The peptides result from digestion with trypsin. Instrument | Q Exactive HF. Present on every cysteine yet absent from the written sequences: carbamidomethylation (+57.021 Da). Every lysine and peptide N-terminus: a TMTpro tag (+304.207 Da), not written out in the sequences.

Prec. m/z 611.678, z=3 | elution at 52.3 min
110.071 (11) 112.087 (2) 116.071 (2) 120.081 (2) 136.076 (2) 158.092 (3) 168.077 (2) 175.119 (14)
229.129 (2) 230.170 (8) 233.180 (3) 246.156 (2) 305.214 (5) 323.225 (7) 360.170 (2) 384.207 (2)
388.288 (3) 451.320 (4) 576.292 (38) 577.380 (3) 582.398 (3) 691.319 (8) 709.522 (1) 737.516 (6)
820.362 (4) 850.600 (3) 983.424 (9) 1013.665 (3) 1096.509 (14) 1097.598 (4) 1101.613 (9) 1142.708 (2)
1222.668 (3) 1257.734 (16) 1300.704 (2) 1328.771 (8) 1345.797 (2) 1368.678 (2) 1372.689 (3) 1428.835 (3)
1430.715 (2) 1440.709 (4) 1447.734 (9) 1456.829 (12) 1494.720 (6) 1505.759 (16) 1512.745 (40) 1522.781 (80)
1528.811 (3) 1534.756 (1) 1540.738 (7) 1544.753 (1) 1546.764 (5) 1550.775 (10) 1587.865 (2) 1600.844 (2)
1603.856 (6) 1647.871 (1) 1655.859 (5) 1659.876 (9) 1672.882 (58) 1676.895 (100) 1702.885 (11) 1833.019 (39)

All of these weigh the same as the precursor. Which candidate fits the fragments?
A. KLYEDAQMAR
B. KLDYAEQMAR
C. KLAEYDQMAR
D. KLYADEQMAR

Candidate A, KLYEDAQMAR. Matches (b and y ions) = 15 for A, 9 for B, 9 for C and 11 for D.

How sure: secure, 99%
Peaks accounted for:
175.12,y1
246.16,y2
576.29,y5
691.32,y6
820.36,y7
983.42,y8
1096.51,y9
737.52,b1
850.60,b2
1013.67,b3
1142.71,b4
1257.73,b5
1328.77,b6
1456.83,b7
1587.87,b8
158.09,y1-NH3
229.13,y2-NH3
360.17,y3-NH3
709.52,a1
1428.84,a7
1833.02,p
112.09,immonium R-NH3
136.08,immonium Y
305.21,whole tag